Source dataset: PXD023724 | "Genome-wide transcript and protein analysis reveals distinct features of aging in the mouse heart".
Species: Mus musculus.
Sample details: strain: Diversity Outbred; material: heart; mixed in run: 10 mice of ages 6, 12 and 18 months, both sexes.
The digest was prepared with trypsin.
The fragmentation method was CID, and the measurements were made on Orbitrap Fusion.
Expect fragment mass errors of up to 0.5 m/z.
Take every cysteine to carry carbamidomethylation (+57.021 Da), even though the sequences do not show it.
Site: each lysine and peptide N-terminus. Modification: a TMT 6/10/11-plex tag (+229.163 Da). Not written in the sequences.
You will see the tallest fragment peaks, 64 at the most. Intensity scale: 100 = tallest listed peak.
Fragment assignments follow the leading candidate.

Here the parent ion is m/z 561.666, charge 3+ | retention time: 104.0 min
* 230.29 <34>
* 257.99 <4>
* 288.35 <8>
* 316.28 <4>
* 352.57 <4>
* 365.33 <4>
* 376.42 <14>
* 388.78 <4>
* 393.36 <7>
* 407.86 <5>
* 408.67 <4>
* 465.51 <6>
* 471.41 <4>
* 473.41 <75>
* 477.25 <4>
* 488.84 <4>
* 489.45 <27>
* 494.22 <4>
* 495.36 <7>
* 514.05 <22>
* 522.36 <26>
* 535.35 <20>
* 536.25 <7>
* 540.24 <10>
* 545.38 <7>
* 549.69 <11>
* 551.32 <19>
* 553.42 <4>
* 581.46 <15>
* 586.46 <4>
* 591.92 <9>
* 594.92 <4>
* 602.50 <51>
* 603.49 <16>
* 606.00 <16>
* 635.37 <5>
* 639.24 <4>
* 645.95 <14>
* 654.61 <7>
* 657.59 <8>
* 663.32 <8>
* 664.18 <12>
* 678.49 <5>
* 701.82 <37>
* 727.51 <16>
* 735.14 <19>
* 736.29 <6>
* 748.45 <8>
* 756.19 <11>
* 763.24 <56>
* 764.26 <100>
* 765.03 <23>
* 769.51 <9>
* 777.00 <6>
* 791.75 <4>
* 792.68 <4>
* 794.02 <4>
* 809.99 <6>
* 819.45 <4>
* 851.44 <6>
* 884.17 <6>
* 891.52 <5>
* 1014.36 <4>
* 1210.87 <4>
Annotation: nothing assigned
Possible identities: unassigned